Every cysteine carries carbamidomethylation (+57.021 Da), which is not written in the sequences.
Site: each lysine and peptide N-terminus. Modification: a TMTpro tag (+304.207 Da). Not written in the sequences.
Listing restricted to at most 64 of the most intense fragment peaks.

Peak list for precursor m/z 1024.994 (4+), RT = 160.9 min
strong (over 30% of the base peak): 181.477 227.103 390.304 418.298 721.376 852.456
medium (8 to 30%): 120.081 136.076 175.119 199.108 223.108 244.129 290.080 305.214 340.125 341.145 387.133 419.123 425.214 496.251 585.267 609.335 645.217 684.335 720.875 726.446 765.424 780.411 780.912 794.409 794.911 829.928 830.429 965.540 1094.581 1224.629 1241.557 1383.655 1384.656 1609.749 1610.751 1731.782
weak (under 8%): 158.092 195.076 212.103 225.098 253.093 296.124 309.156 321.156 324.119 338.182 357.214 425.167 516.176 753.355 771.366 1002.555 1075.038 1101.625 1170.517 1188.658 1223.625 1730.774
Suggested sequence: IPPNFEVSHDFAINFDPENPECEEISGVIASYR, probability 99%
Mods: only the fixed ones | Monoisotopic mass: 4095.9485 Da | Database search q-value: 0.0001 | Observed mass: 4095.947 Da | Residues whose order the peaks leave open: P2-N4, F5-E6, H9-D10, I13-N19, P20-E21, G27-V28
Assigned peaks:
immonium F	120.08
immonium Y	136.08
y1-NH3	158.09
y1	175.12
int PE-CO	199.11
int PN	212.10
int SH	225.10
int PE	227.10
int SGV	244.13
int HD	253.09
int EC	290.08
cleaved tag	305.21
int PPN	309.16
y2-NH3	321.16
y2	338.18
int SHD	340.13
int PEN	341.15
int ISGV	357.21
int PEC	387.13
a1	390.30
b1	418.30
int ECE	419.12
y3	425.21
y4	496.25
int PECE	516.18
int PPNFE	585.27
y5	609.34
int PECEE	645.22
int PPNFEV	684.34
b10++	720.88
b10++ 13C	721.38
b4	726.45
y7	765.42
b11++	794.41
b11++ 13C	794.91
b12++	829.93
b12++ 13C	830.43
y8	852.46
y9	965.54
b6	1002.56
y10	1094.58
b7	1101.63
b8	1188.66
y11	1223.63
y11 13C	1224.63
y12	1383.66
y12 13C	1384.66
y14	1609.75
y14 13C	1610.75

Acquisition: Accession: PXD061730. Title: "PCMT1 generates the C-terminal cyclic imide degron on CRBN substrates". The study's record names Homo sapiens and Mus musculus. Sample details: run type: fraction series; material: hippocampus; tmt channels: wild type and Crbn knockout mice (4 each); fraction: 7. Protein digestion was performed with trypsin. The peptide ions were fragmented by HCD; the mass spectrometer was Orbitrap Eclipse.